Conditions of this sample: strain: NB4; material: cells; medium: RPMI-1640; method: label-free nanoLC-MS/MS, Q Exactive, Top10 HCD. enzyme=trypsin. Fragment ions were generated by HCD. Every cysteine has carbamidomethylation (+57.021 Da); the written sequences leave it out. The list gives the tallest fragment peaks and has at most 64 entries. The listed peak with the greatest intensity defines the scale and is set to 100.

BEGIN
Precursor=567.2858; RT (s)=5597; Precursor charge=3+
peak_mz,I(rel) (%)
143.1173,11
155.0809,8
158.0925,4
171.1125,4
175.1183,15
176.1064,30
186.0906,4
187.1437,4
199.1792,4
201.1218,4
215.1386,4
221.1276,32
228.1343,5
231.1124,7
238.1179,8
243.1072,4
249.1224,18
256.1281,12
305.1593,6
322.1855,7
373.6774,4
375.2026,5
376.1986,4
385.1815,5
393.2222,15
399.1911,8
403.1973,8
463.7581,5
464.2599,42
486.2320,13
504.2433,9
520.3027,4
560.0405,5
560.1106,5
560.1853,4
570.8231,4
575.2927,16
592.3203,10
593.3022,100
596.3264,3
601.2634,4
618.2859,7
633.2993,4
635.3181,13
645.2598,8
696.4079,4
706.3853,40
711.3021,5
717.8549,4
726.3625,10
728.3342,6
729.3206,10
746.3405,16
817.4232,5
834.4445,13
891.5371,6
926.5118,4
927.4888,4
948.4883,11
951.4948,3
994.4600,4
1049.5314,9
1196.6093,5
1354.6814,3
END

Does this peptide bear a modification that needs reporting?
Yes, the following: deamidation on Q11.

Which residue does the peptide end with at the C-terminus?
R, that is, arginine.

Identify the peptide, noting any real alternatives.
  FTPGTFTNQIQ(+0.98)AAFR (99%)

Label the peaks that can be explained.
155.08: internal PG, 158.09: y1-NH3, 175.12: y1, 221.13: a2, 231.11: b2-H2O, 238.12: internal TPG-H2O, 243.11: internal NQ, 249.12: b2, 256.13: internal TPG, 305.16: y2-NH3, 322.19: y2, 375.20: a4, 376.20: y3-NH3, 385.18: b4-H2O, 393.22: y3, 403.20: b4, 464.26: y4, 486.23: b5-H2O, 504.24: b5, 593.30: y5, 618.29: internal PGTFTN, 633.30: b6-H2O, 706.39: y6, 717.85: y13-NH3 2+, 726.36: y13 2+, 817.42: y7-NH3, 834.44: y7, 948.49: y8, 994.46: b9, 1049.53: y9, 1196.61: y10, 1354.68: y12

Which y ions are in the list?
y1, y2, y3, y4, y5, y6, y7, y8, y9, y10, y12 and y13.